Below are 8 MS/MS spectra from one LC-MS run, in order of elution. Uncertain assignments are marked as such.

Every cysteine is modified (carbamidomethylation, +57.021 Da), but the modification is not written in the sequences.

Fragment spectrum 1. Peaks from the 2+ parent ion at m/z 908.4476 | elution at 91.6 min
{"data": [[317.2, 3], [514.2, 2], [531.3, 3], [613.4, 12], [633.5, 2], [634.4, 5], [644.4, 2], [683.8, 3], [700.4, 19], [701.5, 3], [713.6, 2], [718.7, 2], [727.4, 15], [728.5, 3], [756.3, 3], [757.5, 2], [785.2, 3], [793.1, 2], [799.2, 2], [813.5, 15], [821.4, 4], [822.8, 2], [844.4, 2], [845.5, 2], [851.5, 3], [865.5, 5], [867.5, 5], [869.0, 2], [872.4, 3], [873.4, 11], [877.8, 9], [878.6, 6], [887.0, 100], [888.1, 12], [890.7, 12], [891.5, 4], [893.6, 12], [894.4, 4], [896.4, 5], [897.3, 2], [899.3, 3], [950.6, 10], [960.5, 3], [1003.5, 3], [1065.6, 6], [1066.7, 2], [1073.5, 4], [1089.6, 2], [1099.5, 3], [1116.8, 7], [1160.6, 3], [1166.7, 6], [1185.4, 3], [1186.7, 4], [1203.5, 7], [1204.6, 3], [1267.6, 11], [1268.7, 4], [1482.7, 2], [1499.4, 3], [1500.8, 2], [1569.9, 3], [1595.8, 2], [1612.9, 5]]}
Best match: [+43.0058]-FGDSVTTDHISPAGAIGK [80%]
Explained peaks: y3+ 317.2, b5-H2O+ 531.3, y7+ 613.4, y13++ 634.4, y14++ 683.8, y8+ 700.4, y8+ isotope 701.5, y15++ 727.4, y16++ 785.2, y9+ 813.5, y10+ 950.6, b9+ 1003.5, y11+ 1065.6, y11+ isotope 1066.7, b10-NH3+ 1099.5, y12+ 1166.7, b11+ 1203.5, b11+ isotope 1204.6, y13+ 1267.6, y13+ isotope 1268.7, b16+ 1612.9

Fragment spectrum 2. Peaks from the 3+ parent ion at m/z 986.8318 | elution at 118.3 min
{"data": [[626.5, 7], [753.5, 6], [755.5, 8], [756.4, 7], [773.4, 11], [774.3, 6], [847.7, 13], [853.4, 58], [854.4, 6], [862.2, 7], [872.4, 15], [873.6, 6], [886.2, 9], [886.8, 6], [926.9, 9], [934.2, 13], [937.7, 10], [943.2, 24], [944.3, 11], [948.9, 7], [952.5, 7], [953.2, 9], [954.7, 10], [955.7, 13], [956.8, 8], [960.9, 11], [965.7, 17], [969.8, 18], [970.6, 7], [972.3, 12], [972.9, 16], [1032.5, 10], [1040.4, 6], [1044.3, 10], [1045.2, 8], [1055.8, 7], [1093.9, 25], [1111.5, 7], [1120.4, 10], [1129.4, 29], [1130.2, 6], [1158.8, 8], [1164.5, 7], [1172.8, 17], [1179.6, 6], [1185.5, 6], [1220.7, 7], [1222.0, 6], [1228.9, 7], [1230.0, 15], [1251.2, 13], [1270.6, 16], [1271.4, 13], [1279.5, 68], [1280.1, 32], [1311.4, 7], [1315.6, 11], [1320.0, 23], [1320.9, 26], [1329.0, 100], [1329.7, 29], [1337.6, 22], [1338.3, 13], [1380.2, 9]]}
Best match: SLEEGQEVSFEIVEGNRGPQASNVVK[+43.0058]L [80%]
Explained peaks: y7-H2O+ or b7-H2O+ 755.5, y7+ or b7+ 773.4, y16-H2O++ or b24+++ 853.4, b8+ 872.4, b8+ isotope 873.6, y17++ 926.9, b17++ 952.5, y19++ 1044.3, y10+ 1055.8, y20++ or b20++ 1093.9, b21++ 1129.4, b22++ 1172.8, b23-H2O++ 1220.7, y22++ 1222.0, b23++ 1230.0, b24++ 1279.5, y24++ 1315.6, b25++ 1329.0

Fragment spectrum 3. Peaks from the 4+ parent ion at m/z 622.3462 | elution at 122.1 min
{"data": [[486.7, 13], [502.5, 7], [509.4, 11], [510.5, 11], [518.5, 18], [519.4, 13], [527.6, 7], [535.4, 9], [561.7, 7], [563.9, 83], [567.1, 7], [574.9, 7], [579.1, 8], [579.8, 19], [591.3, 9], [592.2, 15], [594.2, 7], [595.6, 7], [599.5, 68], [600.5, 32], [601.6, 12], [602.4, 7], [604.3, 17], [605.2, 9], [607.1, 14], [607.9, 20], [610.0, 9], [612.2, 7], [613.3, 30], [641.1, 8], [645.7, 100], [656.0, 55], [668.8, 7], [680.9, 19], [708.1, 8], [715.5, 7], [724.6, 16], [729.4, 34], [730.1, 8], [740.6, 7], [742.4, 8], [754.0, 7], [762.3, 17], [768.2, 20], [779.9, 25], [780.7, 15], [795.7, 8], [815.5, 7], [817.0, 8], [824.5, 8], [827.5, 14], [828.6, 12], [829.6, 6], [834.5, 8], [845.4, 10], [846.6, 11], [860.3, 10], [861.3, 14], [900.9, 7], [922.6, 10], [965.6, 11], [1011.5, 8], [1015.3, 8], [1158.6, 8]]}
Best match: AIDSAVEELTFIAGQKPVVTRAK[+43.0058] [70%] / AIDSAVEELTFIAGQK[+43.0058]PVVTRAK [15%]
Too few site-determining ions to place the modification firmly.
Explained peaks for the leading candidate: y4+ 518.5, y9++ 535.4, y10++ 563.9, b11-H2O++ 579.8, y11++ 599.5, b12++ 645.7, y12++ 656.0, b13++ 680.9, y13++ 729.4, y14++ 779.9, b8+ 815.5, y17++ 965.6, b10-H2O+ 1011.5, y18++ 1015.3, b11-H2O+ 1158.6

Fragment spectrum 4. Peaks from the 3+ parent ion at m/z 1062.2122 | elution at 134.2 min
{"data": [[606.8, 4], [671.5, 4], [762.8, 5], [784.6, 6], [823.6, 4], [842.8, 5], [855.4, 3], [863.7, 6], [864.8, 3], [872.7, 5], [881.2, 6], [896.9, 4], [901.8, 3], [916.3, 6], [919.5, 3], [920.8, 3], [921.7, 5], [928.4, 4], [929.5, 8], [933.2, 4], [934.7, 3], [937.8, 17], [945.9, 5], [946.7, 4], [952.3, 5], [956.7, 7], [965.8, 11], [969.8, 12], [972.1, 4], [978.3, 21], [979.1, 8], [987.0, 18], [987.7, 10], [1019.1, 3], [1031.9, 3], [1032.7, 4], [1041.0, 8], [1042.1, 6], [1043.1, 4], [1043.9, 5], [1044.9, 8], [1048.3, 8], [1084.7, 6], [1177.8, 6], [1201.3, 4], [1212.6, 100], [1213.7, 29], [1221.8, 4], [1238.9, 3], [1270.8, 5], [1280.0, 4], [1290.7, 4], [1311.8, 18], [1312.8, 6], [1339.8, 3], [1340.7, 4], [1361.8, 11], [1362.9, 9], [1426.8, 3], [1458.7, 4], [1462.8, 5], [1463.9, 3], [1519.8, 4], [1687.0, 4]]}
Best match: SRNLSIIK[+43.0058]ESVEVNNFVPEYLTFDAEK [35%]
Explained peaks: b6+ 671.5, b7+ 784.6, y7+ 823.6, b16++ 937.8, b17-H2O++ 978.3, b17++ 987.0, b9+ 1084.7, y20++ 1201.3, y10+ 1212.6, y10+ isotope 1213.7, b11+ 1270.8, y11+ 1311.8, y11+ isotope 1312.8, y12+ 1458.7, y14+ 1687.0

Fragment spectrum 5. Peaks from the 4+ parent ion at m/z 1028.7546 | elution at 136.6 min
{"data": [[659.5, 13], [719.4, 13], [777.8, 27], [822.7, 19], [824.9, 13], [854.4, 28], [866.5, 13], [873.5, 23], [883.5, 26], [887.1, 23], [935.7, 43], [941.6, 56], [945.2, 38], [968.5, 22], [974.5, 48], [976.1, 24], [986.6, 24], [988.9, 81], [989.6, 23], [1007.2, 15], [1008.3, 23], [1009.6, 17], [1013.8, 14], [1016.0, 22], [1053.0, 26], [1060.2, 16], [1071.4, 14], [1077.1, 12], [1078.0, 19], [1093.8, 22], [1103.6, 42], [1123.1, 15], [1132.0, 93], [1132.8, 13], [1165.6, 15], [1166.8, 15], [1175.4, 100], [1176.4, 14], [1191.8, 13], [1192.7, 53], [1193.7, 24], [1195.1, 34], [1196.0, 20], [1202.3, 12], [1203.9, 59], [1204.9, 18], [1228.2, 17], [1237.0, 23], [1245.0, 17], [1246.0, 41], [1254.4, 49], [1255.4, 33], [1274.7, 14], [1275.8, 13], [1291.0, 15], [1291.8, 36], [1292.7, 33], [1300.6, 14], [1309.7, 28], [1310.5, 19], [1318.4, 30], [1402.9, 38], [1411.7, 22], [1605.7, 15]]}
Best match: GK[+43.0058]YDDNFPLVVWQTGSGTQSNMNMNEVVANRATALLK [25%] / [+43.0058]-GKYDDNFPLVVWQTGSGTQSNMNMNEVVANRATALLK [10%]
Too few site-determining ions to place the modification firmly.
Explained peaks for the leading candidate: b6-NH3+ 719.4, y15++ 822.7, b14++ 854.4, b7-NH3+ 866.5, b7+ 883.5, y26+++ 941.6, y17++ 945.2, y27+++ 974.5, y18++ 988.9, y19++ 1053.0, b19-H2O++ 1060.2, b9+ 1093.8, y21++ 1132.0, y22++ 1175.4, b10+ 1192.7, b10+ isotope 1193.7, y23++ 1203.9, y24++ 1254.4, b11-NH3+ 1274.7, b11-NH3+ isotope 1275.8, b11+ 1291.8, b11+ isotope 1292.7, y25++ 1318.4

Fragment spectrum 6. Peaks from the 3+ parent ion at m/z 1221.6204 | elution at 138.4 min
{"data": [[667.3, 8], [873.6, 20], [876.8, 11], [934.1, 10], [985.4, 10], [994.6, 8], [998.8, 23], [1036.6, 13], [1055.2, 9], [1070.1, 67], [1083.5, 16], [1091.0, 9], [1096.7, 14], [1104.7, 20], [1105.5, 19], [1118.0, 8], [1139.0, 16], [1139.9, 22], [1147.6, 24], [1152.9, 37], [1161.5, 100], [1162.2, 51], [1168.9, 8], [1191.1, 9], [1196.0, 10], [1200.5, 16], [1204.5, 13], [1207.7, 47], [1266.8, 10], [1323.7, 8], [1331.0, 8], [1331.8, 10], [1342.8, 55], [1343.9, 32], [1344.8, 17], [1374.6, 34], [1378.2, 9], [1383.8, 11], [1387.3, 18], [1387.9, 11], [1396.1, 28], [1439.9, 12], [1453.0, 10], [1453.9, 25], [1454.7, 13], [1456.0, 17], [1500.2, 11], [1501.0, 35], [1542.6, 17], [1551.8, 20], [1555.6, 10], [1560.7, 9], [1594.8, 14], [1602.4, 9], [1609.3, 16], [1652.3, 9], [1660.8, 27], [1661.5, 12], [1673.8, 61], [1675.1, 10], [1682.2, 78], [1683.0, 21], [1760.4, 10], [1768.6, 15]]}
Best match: [+43.0058]-IANDVRWLASGPRCGIGEIVIPENEPGSSIMPGK [25%]
Explained peaks: y9+ 873.6, b17++ 934.1, b8-NH3+ 994.6, b18++ 998.8, b19++ 1055.2, b20++ 1104.7, b21++ 1161.5, b12+ 1323.7, y13+ 1342.8, y13+ isotope 1343.9, b25++ 1396.1, y14+ 1456.0, y31++ 1661.5, b31++ 1682.2

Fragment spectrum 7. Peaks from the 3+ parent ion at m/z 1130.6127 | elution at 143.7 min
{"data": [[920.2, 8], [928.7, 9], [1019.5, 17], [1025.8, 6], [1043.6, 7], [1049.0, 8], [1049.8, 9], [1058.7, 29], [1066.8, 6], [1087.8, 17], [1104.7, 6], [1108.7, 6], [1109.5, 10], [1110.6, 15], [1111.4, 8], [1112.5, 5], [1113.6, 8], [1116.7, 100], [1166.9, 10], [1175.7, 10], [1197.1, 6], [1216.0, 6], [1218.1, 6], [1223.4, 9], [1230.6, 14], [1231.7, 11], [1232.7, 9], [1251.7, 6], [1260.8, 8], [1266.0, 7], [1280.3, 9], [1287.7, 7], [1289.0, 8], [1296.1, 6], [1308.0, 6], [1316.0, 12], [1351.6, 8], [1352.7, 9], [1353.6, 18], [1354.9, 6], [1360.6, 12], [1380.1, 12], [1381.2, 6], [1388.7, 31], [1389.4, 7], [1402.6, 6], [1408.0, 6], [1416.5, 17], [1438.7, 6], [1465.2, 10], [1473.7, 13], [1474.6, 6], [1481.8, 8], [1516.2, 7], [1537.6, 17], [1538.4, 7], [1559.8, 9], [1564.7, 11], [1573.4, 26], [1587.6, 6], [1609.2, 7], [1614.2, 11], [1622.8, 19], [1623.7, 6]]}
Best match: no confident match

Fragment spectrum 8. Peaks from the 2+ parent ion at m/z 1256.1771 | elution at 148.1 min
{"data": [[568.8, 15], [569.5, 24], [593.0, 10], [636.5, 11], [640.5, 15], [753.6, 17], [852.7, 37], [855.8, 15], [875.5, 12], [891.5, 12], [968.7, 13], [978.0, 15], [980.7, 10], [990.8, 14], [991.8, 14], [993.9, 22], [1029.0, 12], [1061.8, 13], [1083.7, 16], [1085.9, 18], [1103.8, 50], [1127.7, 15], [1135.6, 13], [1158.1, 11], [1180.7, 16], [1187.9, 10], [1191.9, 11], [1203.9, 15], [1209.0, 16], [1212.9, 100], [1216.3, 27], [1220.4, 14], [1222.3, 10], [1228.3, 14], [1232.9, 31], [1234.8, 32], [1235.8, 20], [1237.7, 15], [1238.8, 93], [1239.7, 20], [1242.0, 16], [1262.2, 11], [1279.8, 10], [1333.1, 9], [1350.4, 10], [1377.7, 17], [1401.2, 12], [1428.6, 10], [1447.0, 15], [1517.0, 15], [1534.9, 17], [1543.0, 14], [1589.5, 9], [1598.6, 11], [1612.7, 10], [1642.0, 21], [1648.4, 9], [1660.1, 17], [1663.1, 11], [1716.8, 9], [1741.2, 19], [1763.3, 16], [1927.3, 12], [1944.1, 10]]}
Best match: [+43.0058]-GAVVAAGAIVVNDVEPYTVVAGTPAK [40%]
Explained peaks: b7+ 569.5, b8+ 640.5, b9+ 753.6, b10+ 852.7, y11+ 1103.8, b13+ 1180.7, y12+ 1232.9, b14+ 1279.8, y14+ 1447.0, y16-H2O+ 1642.0, y16+ 1660.1

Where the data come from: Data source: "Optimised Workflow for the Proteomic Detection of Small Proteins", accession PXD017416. The origin of the sample is Bacillus subtilis subsp. subtilis str. 168. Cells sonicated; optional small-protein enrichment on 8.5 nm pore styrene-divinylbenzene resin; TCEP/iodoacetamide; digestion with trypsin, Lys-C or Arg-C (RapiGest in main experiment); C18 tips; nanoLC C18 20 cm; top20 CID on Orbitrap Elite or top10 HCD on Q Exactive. Sample details: strain: 168 trp+; material: cells; extract: Lys-C digest; method: LTQ Orbitrap Elite, CID. The proteins underwent trypsin digestion. How were the ions fragmented? By CID. Fragment tolerance: 0.5 m/z.